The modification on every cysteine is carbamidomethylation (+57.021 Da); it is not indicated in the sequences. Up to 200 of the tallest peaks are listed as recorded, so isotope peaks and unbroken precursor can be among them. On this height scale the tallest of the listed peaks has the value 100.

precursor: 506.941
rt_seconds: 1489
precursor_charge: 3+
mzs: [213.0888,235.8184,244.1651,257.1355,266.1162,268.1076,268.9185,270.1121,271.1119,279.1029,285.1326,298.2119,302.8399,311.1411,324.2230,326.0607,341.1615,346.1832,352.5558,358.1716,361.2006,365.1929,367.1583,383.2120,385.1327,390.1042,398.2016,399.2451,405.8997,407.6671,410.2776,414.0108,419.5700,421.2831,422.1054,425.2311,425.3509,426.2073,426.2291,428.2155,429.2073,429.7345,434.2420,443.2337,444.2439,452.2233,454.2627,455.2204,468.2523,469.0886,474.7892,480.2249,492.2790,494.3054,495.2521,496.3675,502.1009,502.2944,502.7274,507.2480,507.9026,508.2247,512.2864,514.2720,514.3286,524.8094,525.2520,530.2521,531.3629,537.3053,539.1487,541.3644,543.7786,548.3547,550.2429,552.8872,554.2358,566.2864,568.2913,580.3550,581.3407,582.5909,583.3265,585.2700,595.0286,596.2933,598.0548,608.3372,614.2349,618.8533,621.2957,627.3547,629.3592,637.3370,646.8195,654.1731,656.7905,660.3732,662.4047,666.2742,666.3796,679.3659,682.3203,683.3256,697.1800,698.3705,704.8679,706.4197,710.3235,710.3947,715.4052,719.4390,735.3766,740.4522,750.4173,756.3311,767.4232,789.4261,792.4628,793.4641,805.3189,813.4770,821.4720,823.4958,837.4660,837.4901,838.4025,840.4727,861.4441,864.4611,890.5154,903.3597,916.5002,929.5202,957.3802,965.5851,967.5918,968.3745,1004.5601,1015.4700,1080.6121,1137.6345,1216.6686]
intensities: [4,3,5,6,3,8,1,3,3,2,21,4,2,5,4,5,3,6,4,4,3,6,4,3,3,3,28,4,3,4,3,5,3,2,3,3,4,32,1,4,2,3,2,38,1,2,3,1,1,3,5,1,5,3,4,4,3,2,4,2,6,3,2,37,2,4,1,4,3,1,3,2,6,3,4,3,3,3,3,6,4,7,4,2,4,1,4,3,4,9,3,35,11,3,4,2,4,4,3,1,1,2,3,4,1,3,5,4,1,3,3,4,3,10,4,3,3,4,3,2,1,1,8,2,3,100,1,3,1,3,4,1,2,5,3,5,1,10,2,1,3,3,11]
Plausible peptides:
  FHPGDKPILAPGNR [confident, 99%]
Modifications: none
Molecular formula: C69H107N21O18
Explained intensity: 45%
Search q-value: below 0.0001
Measured neutral mass: 1517.801 Da
Peaks accounted for:
a2 257.1355
b2 285.1326
internal ILA 298.2119
y3 346.1832
internal PGDK 398.2016
y4-NH3 426.2073
y4 443.2337
internal DKPI 454.2627
internal PGDKP 495.2521
y5 514.2720
b5 554.2358
internal PGDKPI 608.3372
y6 627.3547
y8 837.4901
y9 965.5851
y10 1080.6121
y11 1137.6345
y12-H2O 1216.6686

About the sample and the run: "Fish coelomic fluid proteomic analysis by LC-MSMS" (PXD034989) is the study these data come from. Proteins were proteolysed with trypsin. MS used: timsTOF Pro.